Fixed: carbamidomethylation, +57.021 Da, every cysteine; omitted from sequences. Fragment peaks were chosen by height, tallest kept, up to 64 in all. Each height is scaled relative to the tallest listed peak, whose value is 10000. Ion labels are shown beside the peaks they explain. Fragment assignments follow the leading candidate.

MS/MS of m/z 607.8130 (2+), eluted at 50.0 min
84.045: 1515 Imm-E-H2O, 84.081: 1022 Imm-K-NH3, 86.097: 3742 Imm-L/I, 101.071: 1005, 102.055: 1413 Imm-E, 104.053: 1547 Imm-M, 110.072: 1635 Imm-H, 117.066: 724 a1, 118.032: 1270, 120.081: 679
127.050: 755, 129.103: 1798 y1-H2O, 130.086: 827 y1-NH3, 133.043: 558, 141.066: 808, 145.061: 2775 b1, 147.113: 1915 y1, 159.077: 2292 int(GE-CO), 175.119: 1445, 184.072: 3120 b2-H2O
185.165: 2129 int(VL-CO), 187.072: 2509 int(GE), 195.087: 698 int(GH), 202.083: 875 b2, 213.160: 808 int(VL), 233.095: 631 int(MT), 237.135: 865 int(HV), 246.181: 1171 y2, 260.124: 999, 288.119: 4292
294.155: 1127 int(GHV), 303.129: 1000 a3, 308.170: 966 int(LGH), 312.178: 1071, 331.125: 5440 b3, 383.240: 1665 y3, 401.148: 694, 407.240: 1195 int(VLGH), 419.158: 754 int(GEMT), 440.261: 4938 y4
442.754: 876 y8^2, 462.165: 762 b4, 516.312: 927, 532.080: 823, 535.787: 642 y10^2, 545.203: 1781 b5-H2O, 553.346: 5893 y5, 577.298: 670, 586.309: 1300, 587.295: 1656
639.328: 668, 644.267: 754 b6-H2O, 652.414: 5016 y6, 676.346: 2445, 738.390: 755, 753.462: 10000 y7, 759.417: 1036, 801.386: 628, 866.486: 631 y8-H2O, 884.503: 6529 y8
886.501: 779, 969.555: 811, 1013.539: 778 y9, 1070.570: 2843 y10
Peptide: [+43.0058]-TGEMTVLGHVK [99%]
PTMs: carbamylation on the N-terminus
Theoretical neutral mass: 1213.6125 Da
Precursor mass error: -0.9 ppm
Explained intensity: 77%
Bond coverage: 10 of 10
Species: Homo sapiens
Neutral mass: 1213.611 Da
Stretches of unproven order: none

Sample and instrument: Species: Homo sapiens. Proteins were digested with trypsin. Peptides were fragmented with HCD.